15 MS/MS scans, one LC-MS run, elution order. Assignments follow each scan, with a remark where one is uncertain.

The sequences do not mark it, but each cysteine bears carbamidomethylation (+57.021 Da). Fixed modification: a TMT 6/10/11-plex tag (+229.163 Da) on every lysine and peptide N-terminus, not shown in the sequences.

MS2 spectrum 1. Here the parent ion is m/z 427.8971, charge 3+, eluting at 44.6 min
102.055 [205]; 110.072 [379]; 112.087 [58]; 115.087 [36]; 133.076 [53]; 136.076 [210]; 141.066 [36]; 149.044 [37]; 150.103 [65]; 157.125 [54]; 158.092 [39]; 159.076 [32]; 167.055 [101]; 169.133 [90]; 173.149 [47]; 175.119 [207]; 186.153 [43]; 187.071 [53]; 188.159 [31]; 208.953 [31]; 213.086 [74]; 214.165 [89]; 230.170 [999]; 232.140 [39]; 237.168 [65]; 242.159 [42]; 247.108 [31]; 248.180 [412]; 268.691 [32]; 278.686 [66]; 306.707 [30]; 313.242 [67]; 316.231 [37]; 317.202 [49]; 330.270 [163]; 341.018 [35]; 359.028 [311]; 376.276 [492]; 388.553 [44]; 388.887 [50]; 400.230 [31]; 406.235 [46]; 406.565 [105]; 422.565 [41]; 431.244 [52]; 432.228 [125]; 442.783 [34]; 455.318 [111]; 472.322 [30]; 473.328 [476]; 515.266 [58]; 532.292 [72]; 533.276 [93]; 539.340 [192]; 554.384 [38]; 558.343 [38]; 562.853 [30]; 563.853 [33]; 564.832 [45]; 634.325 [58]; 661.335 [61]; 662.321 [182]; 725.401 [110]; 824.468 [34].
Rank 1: SN(+0.98)TEM(+15.99)PK
P(correct): 0.98
Fragment ions:
102.055 → immonium E
230.170 → intact tag
237.168 → y2++
317.202 → b1+
376.276 → y1+
406.565 → precursor-CH4SO+++
432.228 → b2+
455.318 → y2-H2O+
473.328 → y2+
515.266 → b3-H2O+
533.276 → b3+
634.325 → a4+
662.321 → b4+

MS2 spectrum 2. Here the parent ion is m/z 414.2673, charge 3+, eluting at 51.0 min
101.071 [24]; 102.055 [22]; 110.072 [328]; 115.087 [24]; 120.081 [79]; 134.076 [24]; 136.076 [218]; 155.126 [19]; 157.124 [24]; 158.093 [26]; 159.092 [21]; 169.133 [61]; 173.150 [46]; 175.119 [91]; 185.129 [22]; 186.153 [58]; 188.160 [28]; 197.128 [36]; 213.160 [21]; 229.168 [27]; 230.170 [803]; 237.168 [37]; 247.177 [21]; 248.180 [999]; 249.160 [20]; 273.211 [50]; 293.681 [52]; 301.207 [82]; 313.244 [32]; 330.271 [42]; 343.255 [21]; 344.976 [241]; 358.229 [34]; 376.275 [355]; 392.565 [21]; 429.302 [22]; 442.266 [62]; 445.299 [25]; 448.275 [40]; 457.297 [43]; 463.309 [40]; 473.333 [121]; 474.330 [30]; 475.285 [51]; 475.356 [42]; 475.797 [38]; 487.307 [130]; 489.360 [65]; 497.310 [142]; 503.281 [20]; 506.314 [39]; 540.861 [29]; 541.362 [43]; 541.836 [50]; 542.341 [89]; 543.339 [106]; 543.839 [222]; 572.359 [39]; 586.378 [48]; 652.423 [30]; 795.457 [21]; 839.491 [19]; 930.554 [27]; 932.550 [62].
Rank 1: unidentified

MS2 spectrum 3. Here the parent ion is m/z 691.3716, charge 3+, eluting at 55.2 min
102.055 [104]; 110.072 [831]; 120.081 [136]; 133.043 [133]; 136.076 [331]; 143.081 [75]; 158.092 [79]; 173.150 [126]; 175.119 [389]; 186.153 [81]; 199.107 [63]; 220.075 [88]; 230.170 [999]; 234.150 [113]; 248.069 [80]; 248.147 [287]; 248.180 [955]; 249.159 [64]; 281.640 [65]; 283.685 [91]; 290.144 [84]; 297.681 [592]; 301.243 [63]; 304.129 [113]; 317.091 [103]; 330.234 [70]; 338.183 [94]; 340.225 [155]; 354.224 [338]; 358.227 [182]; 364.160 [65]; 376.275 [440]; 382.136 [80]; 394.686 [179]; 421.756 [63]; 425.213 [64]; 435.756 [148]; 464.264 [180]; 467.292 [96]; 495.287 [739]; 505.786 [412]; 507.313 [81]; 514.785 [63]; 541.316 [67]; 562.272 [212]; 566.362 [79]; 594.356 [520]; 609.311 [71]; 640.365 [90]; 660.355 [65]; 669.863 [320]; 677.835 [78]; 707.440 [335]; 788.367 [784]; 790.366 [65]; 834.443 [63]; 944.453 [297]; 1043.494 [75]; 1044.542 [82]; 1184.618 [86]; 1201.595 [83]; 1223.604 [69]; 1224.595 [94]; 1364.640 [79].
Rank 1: QHVIYGTVGVPEHSYR picked at isotope +1
P(correct): 0.99
Fragment ions:
102.055 → immonium E
110.072 → immonium H
136.076 → immonium Y
158.092 → y1-NH3+
175.119 → y1+
230.170 → intact tag
248.147 → b2++
281.640 → y4++
297.681 → b3++
330.234 → a1+
338.183 → y2+
354.224 → b4++
358.227 → b1+
364.160 → internal PEH
394.686 → y6++
425.213 → y3+
435.756 → b5++
464.264 → b6++
467.292 → a2+
495.287 → b2+
505.786 → b7-H2O++
514.785 → b7++
562.272 → y4+
566.362 → a3+
594.356 → b3+
707.440 → b4+
788.367 → y6+
944.453 → y8+
1201.595 → y11+

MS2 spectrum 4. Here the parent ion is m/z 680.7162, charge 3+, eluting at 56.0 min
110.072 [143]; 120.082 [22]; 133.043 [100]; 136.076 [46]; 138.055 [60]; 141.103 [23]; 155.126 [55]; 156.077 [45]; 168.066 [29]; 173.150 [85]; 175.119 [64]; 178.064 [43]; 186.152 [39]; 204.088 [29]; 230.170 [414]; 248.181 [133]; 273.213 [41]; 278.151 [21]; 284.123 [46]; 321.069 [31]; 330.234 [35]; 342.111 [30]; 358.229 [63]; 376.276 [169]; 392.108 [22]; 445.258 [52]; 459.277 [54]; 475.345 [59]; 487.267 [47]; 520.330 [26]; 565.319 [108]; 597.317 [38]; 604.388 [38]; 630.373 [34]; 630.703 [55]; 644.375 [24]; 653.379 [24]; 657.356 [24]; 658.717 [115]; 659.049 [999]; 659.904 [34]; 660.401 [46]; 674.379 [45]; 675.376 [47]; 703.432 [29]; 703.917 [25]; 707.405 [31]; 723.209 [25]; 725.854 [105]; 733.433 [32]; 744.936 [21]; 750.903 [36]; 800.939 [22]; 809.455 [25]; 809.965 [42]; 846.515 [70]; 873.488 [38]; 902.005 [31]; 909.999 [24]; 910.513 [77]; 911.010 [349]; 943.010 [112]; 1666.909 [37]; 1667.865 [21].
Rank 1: QEM(+15.99)SKDLEEVK picked at isotope +1
P(correct): 0.90
Fragment ions:
230.170 → intact tag
330.234 → a1+
358.229 → b1+
376.276 → y1+
459.277 → a2+
475.345 → y2+
487.267 → b2+
597.317 → b6++
604.388 → y3+
659.049 → precursor-CH4SO+++
659.904 → y7++
660.401 → y7++ 13C
674.379 → precursor-H2O+++
733.433 → y4+
846.515 → y5+

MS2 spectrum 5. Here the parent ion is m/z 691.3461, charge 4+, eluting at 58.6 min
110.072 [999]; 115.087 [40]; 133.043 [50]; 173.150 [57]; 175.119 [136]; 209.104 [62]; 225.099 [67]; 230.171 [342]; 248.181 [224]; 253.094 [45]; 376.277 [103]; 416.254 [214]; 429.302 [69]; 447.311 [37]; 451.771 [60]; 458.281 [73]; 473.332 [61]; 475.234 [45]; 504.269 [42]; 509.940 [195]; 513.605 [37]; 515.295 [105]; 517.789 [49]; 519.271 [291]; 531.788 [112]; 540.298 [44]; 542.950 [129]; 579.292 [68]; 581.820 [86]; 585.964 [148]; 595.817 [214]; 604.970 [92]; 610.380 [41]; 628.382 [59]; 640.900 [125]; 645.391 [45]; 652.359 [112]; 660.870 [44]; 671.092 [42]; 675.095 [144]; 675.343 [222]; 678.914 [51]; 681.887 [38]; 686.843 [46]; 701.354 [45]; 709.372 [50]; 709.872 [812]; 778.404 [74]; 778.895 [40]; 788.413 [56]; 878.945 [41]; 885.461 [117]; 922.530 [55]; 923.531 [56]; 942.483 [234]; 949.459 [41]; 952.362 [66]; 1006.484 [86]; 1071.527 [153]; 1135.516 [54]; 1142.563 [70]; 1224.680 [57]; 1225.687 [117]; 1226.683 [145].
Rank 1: KEDACQLDHAEGPCLGM(+15.99)VTR picked at isotope +1
P(correct): 0.98
Fragment ions:
110.072 → immonium H
133.043 → immonium C(cam)
175.119 → y1+
209.104 → internal HA
225.099 → internal DH-CO
230.171 → intact tag
253.094 → internal DH
416.254 → b3++
451.771 → b4++
475.234 → y8++
515.295 → y5-CH4SO+
519.271 → b9+++
531.788 → b5++
542.950 → b10+++
579.292 → y5+
585.964 → b11+++
595.817 → b6++
604.970 → b12+++
628.382 → y6-CH4SO+
652.359 → b7++
675.095 → precursor-CH4SO++++
675.343 → precursor-CH4SO++++ 13C
686.843 → precursor-NH3++++
701.354 → b8-NH3++
709.872 → b8++
778.404 → b9++
788.413 → y7-CH4SO+
885.461 → y8-CH4SO+
942.483 → y9-CH4SO+
949.459 → y8+
1006.484 → y9+
1071.527 → y10-CH4SO+
1135.516 → y10+
1142.563 → y11-CH4SO+

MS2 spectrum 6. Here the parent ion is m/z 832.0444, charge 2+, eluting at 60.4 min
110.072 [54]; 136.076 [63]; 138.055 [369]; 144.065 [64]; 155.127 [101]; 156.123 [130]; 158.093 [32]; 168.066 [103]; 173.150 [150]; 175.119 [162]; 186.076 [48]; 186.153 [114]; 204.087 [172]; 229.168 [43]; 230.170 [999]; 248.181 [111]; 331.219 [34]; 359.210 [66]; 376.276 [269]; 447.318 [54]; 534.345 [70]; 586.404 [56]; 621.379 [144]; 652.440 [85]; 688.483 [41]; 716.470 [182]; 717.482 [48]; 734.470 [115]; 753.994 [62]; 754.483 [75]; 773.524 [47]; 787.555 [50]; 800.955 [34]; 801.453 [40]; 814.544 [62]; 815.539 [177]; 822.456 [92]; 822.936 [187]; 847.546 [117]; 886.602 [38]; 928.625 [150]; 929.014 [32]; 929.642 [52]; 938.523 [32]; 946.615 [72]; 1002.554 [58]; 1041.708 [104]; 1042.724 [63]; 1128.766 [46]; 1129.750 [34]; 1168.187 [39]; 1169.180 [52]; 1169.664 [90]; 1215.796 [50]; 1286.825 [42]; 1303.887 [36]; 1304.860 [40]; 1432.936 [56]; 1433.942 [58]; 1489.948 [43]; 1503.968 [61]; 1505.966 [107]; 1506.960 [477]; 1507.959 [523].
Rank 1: EKVLLSSAK picked at isotope +1
P(correct): 0.99
Fragment ions:
230.170 → intact tag
331.219 → a1+
359.210 → b1+
376.276 → y1+
447.318 → y2+
534.345 → y3+
621.379 → y4+
652.440 → y8++
688.483 → a2+
716.470 → b2+
815.539 → b3+
847.546 → y6+
928.625 → b4+
946.615 → y7+
1041.708 → b5+

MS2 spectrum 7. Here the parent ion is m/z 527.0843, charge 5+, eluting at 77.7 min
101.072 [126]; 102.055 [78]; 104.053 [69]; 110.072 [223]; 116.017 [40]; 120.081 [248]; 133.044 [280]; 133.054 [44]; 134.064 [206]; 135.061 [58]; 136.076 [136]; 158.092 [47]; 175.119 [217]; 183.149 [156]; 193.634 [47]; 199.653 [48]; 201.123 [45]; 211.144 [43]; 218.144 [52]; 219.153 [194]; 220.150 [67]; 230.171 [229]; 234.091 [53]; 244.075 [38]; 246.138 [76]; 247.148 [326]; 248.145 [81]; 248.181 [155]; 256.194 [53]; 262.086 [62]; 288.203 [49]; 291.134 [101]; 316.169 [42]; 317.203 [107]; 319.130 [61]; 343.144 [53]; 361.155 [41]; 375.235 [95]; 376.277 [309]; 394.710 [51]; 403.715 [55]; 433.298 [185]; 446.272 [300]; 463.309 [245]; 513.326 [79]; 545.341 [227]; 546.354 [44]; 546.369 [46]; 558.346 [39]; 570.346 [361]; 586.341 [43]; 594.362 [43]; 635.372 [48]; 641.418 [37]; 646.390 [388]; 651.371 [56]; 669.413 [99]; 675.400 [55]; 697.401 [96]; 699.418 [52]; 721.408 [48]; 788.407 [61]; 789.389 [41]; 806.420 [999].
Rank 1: SPVGVQPILNEHTFCAGMSK picked at isotope +1
P(correct): 0.85
Fragment ions:
101.072 → immonium Q
102.055 → immonium E
104.053 → immonium M
110.072 → immonium H
120.081 → immonium F
133.044 → immonium C(cam)
230.171 → intact tag
317.203 → b1+
376.277 → y1+
463.309 → y2+
513.326 → b3+
570.346 → b4+
641.418 → a5+
651.371 → y4+
669.413 → b5+

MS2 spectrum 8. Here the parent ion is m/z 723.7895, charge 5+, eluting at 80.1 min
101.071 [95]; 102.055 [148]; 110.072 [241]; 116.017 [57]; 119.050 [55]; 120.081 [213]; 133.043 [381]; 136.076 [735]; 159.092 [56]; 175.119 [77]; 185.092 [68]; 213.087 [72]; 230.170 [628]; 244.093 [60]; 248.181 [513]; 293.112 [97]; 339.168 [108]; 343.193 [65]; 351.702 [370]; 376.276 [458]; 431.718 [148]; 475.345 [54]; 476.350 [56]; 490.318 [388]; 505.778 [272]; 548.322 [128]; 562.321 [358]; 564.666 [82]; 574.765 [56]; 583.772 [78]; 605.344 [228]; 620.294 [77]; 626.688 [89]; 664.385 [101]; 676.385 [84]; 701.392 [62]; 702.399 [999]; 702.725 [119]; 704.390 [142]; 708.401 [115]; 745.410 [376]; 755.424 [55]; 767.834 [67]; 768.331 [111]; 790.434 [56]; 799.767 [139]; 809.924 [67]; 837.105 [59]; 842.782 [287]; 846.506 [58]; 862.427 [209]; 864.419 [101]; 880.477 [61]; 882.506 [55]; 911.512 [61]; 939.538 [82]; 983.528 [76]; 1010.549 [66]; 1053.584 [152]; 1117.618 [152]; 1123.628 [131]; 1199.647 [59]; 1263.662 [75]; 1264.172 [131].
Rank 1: HSTVLENLPNKADLDQYELLCPDNK picked at isotope +1
P(correct): 0.99
Fragment ions:
101.071 → immonium Q
102.055 → immonium E
110.072 → immonium H
133.043 → immonium C(cam)
136.076 → immonium Y
185.092 → internal PD-CO
213.087 → internal PD
230.170 → intact tag
244.093 → internal EN
293.112 → internal YE
343.193 → y4-NH3++
351.702 → y4++
376.276 → y1+
431.718 → y5++
490.318 → y2+
505.778 → b7++
562.321 → b8++
564.666 → b11+++
605.344 → y3+
626.688 → b13+++
664.385 → b14+++
702.399 → y4+
702.725 → b15+++
745.410 → b16+++
755.424 → internal PNKAD
799.767 → b17+++
842.782 → b18+++
846.506 → b11++
862.427 → y5+
880.477 → b19+++
939.538 → b13++
1010.549 → b7+
1053.584 → b15++
1117.618 → b16++
1123.628 → b8+
1263.662 → b18++
1264.172 → b18++ 13C

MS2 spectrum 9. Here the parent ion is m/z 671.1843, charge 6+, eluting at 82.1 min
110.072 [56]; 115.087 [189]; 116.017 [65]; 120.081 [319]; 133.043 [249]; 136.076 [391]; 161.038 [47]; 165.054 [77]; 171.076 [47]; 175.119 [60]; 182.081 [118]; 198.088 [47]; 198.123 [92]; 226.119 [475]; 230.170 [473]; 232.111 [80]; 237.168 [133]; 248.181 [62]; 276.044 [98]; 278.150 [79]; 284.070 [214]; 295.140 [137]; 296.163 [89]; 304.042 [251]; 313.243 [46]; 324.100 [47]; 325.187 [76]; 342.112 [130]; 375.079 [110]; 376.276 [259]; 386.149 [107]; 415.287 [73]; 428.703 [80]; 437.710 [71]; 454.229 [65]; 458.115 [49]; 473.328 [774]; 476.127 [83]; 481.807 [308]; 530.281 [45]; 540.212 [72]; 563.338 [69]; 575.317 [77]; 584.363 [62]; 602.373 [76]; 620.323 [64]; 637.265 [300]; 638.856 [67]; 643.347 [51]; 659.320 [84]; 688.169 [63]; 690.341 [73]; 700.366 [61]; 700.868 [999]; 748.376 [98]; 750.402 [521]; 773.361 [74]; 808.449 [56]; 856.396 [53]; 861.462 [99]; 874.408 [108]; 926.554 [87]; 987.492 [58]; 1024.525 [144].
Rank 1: KLFDYCDVPQCVSTSFDCGKPQVEPK picked at isotope +1
P(correct): 0.90
Fragment ions:
120.081 → immonium F
133.043 → immonium C(cam)
136.076 → immonium Y
198.123 → internal PQ-CO
226.119 → internal PQ
230.170 → intact tag
237.168 → y2++
324.100 → internal YC
325.187 → internal VPQ
376.276 → y1+
386.149 → internal PQC
415.287 → b3-H2O++
454.229 → internal PQVE
473.328 → y2+
481.807 → b4++
563.338 → b5++
575.317 → internal CGK
584.363 → y3-H2O+
602.373 → y3+
690.341 → internal DCGK
700.868 → b7++
750.402 → b8++
808.449 → y10++
926.554 → y6+

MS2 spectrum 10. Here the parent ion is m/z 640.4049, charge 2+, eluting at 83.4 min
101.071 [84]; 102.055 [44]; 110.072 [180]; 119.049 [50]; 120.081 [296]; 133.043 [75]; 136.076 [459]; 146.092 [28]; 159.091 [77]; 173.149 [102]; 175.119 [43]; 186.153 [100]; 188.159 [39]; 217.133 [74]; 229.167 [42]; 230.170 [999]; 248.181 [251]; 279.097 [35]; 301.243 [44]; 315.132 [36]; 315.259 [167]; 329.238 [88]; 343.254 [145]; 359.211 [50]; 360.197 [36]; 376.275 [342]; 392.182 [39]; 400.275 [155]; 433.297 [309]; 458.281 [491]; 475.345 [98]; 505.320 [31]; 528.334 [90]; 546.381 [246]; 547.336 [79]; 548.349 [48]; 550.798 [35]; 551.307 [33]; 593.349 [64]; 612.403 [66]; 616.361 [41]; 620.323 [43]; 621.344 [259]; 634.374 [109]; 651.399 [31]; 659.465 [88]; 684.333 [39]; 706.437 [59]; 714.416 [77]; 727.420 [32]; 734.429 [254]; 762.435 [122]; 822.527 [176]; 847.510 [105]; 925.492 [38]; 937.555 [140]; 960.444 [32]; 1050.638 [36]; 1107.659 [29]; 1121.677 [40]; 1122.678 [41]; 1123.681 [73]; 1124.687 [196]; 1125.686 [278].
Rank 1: IN(+0.98)YIIGK
P(correct): 0.99
Fragment ions:
136.076 → immonium Y
230.170 → intact tag
279.097 → internal N(+0.98)Y
315.259 → a1+
343.254 → b1+
376.275 → y1+
392.182 → internal N(+0.98)YI
433.297 → y2+
458.281 → b2+
546.381 → y3+
593.349 → a3+
621.344 → b3+
659.465 → y4+
706.437 → a4+
734.429 → b4+
822.527 → y5+
847.510 → b5+
937.555 → y6+

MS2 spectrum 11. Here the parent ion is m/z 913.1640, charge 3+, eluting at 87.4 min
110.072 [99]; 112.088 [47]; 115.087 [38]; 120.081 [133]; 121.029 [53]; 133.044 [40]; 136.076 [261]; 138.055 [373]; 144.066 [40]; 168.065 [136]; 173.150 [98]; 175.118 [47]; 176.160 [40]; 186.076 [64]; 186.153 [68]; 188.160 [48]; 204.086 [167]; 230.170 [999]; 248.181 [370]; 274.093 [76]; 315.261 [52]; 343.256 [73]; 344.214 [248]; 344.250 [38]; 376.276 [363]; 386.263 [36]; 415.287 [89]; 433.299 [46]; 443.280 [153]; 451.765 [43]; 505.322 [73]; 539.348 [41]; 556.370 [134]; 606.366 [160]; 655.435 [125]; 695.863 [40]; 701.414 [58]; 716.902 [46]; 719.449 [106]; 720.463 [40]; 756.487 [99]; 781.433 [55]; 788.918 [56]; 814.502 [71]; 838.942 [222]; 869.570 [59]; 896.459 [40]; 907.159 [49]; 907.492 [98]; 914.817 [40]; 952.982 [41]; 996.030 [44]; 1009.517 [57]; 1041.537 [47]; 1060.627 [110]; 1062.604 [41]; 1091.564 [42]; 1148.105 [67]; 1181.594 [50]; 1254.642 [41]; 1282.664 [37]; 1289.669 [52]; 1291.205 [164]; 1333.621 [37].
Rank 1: NVLVTLYERDEDNNLLTEK picked at isotope +1
P(correct): 0.90
Fragment ions:
112.088 → immonium R-NH3
136.076 → immonium Y
230.170 → intact tag
344.214 → b1+
376.276 → y1+
415.287 → a2+
443.280 → b2+
505.322 → y2+
539.348 → b3-NH3+
556.370 → b3+
606.366 → y3+
655.435 → b4+
716.902 → b10++
719.449 → y4+
756.487 → b5+
781.433 → b11++
838.942 → b12++
869.570 → b6+
907.159 → precursor-NH3+++
907.492 → precursor-NH3+++ 13C
952.982 → b14++
1009.517 → b15++
1041.537 → y15++
1060.627 → y7+

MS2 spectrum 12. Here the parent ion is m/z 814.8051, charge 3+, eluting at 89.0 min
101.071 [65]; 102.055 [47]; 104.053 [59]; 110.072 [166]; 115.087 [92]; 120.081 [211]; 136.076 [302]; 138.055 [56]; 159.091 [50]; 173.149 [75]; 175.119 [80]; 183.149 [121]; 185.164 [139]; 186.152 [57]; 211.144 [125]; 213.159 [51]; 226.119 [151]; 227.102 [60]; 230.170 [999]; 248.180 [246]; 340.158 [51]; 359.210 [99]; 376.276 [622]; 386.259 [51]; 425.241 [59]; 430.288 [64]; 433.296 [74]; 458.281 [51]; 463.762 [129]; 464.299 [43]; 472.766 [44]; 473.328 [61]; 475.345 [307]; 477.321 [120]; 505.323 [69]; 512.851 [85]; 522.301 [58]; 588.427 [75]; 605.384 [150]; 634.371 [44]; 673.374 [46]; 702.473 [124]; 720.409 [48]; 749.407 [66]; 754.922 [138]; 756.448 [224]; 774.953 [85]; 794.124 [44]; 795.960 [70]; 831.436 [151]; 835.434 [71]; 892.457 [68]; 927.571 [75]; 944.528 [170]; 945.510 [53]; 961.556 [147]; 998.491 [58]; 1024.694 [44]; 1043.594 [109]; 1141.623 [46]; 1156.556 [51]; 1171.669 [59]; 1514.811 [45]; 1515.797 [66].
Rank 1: EVGVYDALKDESWLK picked at isotope +3
P(correct): 0.30
Fragment ions:
102.055 → immonium E
136.076 → immonium Y
159.091 → immonium W
230.170 → intact tag
359.210 → b1+
376.276 → y1+
430.288 → a2+
458.281 → b2+
892.457 → b6+

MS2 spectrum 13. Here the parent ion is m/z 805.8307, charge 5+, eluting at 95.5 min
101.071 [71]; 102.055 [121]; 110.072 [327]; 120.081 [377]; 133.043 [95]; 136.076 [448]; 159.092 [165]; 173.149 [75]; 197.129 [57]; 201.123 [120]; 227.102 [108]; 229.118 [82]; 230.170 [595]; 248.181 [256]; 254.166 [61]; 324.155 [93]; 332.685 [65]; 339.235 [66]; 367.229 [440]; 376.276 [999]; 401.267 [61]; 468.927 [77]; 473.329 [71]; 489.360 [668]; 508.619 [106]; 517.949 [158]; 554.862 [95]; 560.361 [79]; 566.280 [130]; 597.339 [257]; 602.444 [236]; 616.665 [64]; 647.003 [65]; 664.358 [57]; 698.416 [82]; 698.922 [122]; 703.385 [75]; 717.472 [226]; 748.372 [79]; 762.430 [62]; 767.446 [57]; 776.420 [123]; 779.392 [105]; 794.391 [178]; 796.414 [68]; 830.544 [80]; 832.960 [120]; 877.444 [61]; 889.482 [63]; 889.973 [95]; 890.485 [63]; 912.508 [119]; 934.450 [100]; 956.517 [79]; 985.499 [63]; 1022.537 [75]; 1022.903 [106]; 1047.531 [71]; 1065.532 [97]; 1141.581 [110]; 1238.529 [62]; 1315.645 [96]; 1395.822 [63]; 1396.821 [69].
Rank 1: HPAEN(+0.98)GKPNFLNCYVSGFHPPEIEIDLLK picked at isotope +1
P(correct): 0.90
Fragment ions:
102.055 → immonium E
110.072 → immonium H
120.081 → immonium F
133.043 → immonium C(cam)
136.076 → immonium Y
201.123 → internal ID-CO
227.102 → internal PE
229.118 → internal ID
230.170 → intact tag
324.155 → internal PPE
332.685 → b4++
339.235 → a1+
367.229 → b1+
376.276 → y1+
468.927 → b9+++
489.360 → y2+
517.949 → b10+++
566.280 → internal PPEIE
597.339 → b7++
602.444 → y3+
647.003 → b13+++
664.358 → b4+
698.416 → y10++
698.922 → y10++ 13C
717.472 → y4+
776.420 → b10++
779.392 → b5+
832.960 → b11++
912.508 → y14++
1065.532 → b24+++
1395.822 → y10+
1396.821 → y10+ 13C

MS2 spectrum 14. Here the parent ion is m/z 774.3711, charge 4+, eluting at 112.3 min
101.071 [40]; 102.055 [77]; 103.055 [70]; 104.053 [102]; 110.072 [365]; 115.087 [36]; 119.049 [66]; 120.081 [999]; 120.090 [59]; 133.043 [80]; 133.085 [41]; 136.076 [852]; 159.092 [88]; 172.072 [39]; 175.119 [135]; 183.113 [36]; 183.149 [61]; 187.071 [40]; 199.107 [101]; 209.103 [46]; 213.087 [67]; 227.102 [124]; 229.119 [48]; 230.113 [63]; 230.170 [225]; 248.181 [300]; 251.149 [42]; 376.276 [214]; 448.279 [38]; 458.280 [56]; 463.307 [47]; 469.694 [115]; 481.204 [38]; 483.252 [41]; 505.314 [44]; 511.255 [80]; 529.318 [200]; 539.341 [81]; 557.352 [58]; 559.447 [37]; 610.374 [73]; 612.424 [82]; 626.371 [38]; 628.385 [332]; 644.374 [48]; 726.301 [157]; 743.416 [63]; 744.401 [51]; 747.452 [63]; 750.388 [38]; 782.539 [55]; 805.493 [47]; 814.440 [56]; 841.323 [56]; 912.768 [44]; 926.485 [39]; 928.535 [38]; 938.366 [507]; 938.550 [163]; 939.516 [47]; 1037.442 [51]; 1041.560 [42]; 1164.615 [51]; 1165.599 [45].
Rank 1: GLEVFYPELGNIGCMFVPDCNNYR picked at isotope +1
P(correct): 0.85
Fragment ions:
102.055 → immonium E
104.053 → immonium M
120.081 → immonium F
133.043 → immonium C(cam)
136.076 → immonium Y
172.072 → internal GN
175.119 → y1+
199.107 → internal PE-CO
213.087 → internal PD
227.102 → internal PE
229.119 → internal EV
230.170 → intact tag
469.694 → y7++
511.255 → internal PELGN
529.318 → b3+
610.374 → b4-H2O+
628.385 → b4+
726.301 → y5+
841.323 → y6+
938.366 → y7+
1037.442 → y8+
1164.615 → b8+

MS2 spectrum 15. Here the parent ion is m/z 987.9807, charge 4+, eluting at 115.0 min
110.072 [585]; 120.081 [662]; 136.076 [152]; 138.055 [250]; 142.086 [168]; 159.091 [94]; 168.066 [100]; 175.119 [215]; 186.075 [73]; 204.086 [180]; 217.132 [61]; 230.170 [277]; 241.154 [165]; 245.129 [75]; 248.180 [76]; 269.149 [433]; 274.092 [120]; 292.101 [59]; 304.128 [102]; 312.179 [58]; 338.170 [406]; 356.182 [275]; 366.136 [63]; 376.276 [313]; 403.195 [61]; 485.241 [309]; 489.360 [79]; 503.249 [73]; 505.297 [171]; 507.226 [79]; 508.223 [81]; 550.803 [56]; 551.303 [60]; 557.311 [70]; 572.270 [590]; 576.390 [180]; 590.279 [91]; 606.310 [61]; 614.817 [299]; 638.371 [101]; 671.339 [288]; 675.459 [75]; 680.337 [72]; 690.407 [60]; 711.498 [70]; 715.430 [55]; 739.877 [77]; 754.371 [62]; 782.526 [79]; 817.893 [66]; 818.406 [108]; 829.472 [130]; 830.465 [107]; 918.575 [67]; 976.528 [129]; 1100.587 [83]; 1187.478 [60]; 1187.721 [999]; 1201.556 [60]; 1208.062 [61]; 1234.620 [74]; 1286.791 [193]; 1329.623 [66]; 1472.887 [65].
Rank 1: FQPLNFHDMFQPFFDMIHQAQQAM(+15.99)DVNLHR picked at isotope +1
P(correct): 0.45
Not ruled out: FQPLNFHDMFQPFFDM(+15.99)IHQAQQAMDVNLHR picked at isotope +1, probability 0.35
Fragment ions, assuming the first:
110.072 → immonium H
120.081 → immonium F
175.119 → y1+
230.170 → intact tag
312.179 → y2+
505.297 → b2+
507.226 → internal PFFD
557.311 → b7++
606.310 → b8-NH3++
614.817 → b8++
638.371 → y5+
671.339 → b9-H2O++
680.337 → b9++
715.430 → b4+
817.893 → b11++
829.472 → b5+
976.528 → b6+
1234.620 → y11-CH4SO+

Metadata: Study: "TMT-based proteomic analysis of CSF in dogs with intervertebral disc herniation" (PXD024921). Biological source: Canis lupus familiaris. Sample conditions: material: cerebrospinal fluid; multiplexed groups: intervertebral disc herniation and healthy control, with pooled internal standard. Proteins were proteolysed with trypsin. Tandem mass spectra were obtained on Q Exactive Plus.